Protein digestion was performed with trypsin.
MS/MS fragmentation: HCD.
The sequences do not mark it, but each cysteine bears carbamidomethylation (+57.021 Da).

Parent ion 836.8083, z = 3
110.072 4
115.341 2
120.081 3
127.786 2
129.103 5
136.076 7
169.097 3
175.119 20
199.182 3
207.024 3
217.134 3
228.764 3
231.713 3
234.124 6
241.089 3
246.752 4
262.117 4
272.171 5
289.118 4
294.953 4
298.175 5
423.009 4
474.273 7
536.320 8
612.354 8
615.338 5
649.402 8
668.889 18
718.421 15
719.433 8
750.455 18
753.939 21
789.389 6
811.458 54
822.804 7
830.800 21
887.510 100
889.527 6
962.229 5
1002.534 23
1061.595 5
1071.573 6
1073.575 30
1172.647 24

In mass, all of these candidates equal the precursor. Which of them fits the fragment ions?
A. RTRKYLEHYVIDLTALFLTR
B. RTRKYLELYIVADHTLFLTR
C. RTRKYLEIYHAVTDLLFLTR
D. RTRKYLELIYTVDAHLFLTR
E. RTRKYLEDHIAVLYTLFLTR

Best fit: B

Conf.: near certain
Interpreted peaks:
Imm-H	110.07
Imm-F	120.08
Imm-Y	136.08
y1	175.12
b7++	474.27
y4	536.32
b9++	612.35
y5	649.40
b10++	668.89
b11++	718.42
y6	750.46
b12++	753.94
b13++	811.46
prec-H2O+++	830.80
y7	887.51
y8	1002.53
y9	1073.58
y10	1172.65